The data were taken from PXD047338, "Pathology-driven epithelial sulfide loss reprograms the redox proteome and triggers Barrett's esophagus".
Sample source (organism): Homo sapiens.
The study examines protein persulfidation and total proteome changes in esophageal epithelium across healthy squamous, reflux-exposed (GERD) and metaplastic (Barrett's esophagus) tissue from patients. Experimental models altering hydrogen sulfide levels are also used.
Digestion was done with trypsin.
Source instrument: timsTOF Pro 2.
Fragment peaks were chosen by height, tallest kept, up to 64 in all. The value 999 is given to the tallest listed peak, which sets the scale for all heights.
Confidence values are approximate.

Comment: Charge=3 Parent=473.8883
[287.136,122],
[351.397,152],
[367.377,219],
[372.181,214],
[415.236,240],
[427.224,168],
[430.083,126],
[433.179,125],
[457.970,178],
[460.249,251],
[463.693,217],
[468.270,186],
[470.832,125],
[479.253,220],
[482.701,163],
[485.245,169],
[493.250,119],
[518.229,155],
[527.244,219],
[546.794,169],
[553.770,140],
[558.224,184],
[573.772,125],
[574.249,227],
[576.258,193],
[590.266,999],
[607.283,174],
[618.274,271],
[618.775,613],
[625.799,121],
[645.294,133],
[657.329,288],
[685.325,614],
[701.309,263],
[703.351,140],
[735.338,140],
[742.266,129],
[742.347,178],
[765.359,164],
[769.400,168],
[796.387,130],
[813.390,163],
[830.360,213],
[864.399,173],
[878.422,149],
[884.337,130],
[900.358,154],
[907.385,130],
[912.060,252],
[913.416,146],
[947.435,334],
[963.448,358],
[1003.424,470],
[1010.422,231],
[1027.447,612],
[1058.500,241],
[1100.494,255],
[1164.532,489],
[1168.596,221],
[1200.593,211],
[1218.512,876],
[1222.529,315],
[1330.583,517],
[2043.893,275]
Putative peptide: AIAHYEQQM(ox)GQK (0.90)
PTMs: oxidation on M9 | Elemental formula: C60H94N18O20S | Error: -12.8 ppm | Bonds covered: 6 of 11 | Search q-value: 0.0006 | Measured neutral mass: 1418.643 Da
Interpreted peaks: y5 (607.283), y6 (735.338), y7 (864.399), y8 (1027.447), y9 (1164.532), y10 2+ (618.274), b6 (685.325), b7 (813.390), y5-NH3 (590.266), y8-CH4SO (963.448), y8-NH3 (1010.422), y9-NH3 2+ (574.249), y10-NH3 (1218.512), a6 (657.329), internal IAHY (485.245), internal HYEQ (558.224)